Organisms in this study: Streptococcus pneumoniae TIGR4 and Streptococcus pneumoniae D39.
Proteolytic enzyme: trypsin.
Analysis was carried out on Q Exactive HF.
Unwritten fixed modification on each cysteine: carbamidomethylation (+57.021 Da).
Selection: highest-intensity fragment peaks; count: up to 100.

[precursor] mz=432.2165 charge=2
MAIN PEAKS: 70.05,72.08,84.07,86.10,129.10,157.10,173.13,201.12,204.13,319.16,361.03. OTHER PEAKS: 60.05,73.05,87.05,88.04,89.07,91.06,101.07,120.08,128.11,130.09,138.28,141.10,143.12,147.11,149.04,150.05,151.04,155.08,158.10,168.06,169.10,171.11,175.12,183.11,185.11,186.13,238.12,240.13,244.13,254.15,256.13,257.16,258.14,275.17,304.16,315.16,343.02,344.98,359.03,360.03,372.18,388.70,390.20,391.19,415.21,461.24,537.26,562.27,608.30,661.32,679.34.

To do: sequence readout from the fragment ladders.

The neutral mass calculated from the precursor m/z 432.2165 and charge 2+ is 862.418 Da.

The y series is read from the C-terminus and starts from water plus a proton (19.018):
y1 147.11: +128.09 = K
y2 275.17: +128.06 = Q
y3 390.20: +115.03 = D
y4 537.26: +147.06 = F
y5 608.30: +71.04 = A
y6 679.34: +71.04 = A
Interval from the last y ion to the full peptide (MH+): 184.09 = a gap consistent with P + S

The steps fix [184.09]AAFDQK, where a mass stands for residues that they leave open.

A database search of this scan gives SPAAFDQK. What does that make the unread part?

Gap 184.09 -> SP (184.085)
Its calculated mass is 862.418 Da, and the precursor gives 862.418.

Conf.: high, 99%
Interpreted peaks:
- 60.05: a1
- 101.07: imm Q
- 120.08: imm F
- 129.10: y1-H2O
- 147.11: y1
- 157.10: a2
- 238.12: b3-H2O
- 256.13: b3
- 257.16: y2-H2O
- 258.14: y2-NH3
- 275.17: y2
- 388.70: y7++
- 390.20: y3
- 537.26: y4
- 608.30: y5
- 661.32: y6-H2O
- 679.34: y6